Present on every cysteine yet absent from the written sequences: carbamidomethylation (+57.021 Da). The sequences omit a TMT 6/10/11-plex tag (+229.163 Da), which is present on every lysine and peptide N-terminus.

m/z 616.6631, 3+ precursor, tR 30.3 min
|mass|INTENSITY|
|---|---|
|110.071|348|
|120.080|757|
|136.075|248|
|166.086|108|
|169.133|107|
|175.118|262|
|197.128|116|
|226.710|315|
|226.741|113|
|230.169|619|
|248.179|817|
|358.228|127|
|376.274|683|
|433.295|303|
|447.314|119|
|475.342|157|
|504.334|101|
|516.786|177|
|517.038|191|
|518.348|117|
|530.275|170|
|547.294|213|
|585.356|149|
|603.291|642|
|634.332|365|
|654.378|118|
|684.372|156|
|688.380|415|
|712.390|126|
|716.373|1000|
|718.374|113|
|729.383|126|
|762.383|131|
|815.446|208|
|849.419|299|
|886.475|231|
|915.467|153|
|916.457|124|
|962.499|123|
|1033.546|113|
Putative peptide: DGSGGIVALSQSPFAGR
How sure: very strong, 99%
Calculated monoisotopic mass: 1846.9740 Da
Observed mass: 1846.967 Da
Order taken from the database: D1-G5, P13-G16
Assigned peaks: 120.080 is imm. F; 175.118 is y1; 230.169 is cleaved tag; 530.275 is y5-NH3; 547.294 is y5; 603.291 is b5; 634.332 is y6; 688.380 is a6; 716.373 is b6; 762.383 is y7; 815.446 is b7; 849.419 is y8; 886.475 is b8; 962.499 is y9; 1033.546 is y10

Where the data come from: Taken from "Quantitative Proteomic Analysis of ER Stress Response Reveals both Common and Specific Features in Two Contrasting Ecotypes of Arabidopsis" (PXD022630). Material from Arabidopsis thaliana was analysed. Proteolytic enzyme: trypsin. Acquired on Q Exactive with HCD.